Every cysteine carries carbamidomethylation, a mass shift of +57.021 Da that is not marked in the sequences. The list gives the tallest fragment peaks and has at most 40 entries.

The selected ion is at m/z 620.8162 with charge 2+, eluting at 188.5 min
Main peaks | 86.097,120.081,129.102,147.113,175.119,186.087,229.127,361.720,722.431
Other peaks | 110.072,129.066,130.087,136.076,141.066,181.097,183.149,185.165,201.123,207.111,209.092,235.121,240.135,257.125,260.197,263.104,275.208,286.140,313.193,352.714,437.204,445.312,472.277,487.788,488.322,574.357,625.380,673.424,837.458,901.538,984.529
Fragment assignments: {"imm. L/I": 86.097, "imm. H": 110.072, "imm. F": 120.081, "b2": 129.066, "y1": 175.119, "b3": 186.087, "internal-PH": 235.121, "b4": 257.125, "internal-FD": 263.104, "y6-H2O^2": 352.714, "y6^2": 361.720, "y4": 488.322, "y5": 625.380, "y6": 722.431, "y7": 837.458, "y8": 984.529}
Candidates:
1) AGGAFDPHTLVR [90%]
Theoretical neutral mass: 1239.6360 Da
Matched intensity: 51%
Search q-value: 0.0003
Neutral mass: 1239.618 Da
Residues the ladder does not order: A1-G2, T9-V11

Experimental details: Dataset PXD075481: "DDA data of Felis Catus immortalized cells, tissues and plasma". The biological source of the sample is Felis catus. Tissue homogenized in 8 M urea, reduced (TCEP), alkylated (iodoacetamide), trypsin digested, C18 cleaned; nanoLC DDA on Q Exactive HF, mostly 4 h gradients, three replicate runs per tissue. Sample conditions: material: brain tissue; health: healthy. The protease used was trypsin. Mass spectrometer Q Exactive HF, fragmentation HCD.